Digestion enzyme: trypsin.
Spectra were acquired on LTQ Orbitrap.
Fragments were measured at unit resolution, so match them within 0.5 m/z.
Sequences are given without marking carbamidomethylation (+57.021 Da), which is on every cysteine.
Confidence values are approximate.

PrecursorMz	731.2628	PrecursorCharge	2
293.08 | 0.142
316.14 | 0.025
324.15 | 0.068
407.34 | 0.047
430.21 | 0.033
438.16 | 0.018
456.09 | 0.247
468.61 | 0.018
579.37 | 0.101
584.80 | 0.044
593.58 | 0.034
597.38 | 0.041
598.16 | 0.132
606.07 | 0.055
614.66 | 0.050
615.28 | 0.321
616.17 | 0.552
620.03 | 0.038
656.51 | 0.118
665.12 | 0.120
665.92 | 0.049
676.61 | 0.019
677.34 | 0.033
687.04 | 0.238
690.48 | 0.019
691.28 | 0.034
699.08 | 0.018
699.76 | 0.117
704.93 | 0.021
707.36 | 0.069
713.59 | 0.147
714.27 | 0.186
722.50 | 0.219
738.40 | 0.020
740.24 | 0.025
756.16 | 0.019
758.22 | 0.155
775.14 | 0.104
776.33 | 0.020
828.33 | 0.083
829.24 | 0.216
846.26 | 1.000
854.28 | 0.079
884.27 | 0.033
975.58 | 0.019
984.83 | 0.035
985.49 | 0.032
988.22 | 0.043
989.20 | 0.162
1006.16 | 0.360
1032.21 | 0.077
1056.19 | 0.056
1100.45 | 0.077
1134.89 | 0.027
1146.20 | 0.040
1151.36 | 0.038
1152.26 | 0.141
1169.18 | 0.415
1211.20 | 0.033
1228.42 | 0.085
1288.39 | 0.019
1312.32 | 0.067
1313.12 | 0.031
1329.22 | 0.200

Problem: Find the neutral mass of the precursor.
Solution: Applying (m/z − 1.00728) × 2 yields 1460.511 Da.

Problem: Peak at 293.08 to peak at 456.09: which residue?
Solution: The peaks are 163.01 apart, matching tyrosine (Y) with residue mass 163.06.

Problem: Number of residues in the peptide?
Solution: The peptide is 12 residues long.

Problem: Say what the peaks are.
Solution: b8 = 846.26; y4 = 616.17; b10 = 1169.18; b9 = 1006.16; b6 = 615.28; y3 = 456.09; y5 = 687.04; b8-NH3 = 829.24; b11 = 1329.22; b9-NH3 = 989.20; b7-NH3 = 758.22; y2 = 293.08; b10-NH3 = 1152.26; b6-NH3 or y4-H2O = 598.16; b7 = 775.14; b8-H2O = 828.33; y8 = 1032.21; b11-NH3 = 1312.32; b9-H2O = 988.22; y9 = 1146.20; b10-H2O = 1151.36; b4 = 430.21; b3 = 316.14; b7 M+1 = 776.33

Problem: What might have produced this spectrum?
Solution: VTDNGQCACYCN
Confidence in the match: near certain, 99%

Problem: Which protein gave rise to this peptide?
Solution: Spider silk-constituting element SpiCE-NMa2A1 (SpiCE-NMa2A1, A0A8X6UPN3), residues 116 to 127.

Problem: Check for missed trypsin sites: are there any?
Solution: No.

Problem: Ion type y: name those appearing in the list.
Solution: y2, y3, y4, y5, y8 and y9.

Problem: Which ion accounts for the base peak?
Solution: For m/z 846.26, the assignment is b8: the first 8 residues (VTDNGQCA), charge 1+.